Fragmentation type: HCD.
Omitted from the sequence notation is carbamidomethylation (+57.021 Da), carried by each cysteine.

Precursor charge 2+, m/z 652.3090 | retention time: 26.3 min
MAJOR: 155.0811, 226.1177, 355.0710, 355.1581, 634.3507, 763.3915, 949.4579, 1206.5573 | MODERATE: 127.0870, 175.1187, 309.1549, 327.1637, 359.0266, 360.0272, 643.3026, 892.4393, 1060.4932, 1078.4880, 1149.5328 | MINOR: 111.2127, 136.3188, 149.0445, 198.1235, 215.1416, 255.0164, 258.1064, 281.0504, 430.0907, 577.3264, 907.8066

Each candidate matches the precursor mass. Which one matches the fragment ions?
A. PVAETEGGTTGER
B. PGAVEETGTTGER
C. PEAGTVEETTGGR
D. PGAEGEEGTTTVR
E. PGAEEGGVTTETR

D, PGAEGEEGTTTVR. For the b and y ions, the match counts are 2 for A, 6 for B, 4 for C, 12 for D and 9 for E.

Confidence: 99%
Peak labels:
| m/z | ion |
|---|---|
| 127.09 | a2 |
| 155.08 | b2 |
| 175.12 | y1 |
| 198.12 | a3 |
| 226.12 | b3 |
| 258.11 | internal GAE |
| 327.16 | a4 |
| 355.16 | b4 |
| 577.33 | y5 |
| 634.35 | y6 |
| 643.30 | precursor-18^2 |
| 763.39 | y7 |
| 892.44 | y8 |
| 949.46 | y9 |
| 1060.49 | y10-18 |
| 1078.49 | y10 |
| 1149.53 | y11 |
| 1206.56 | y12 |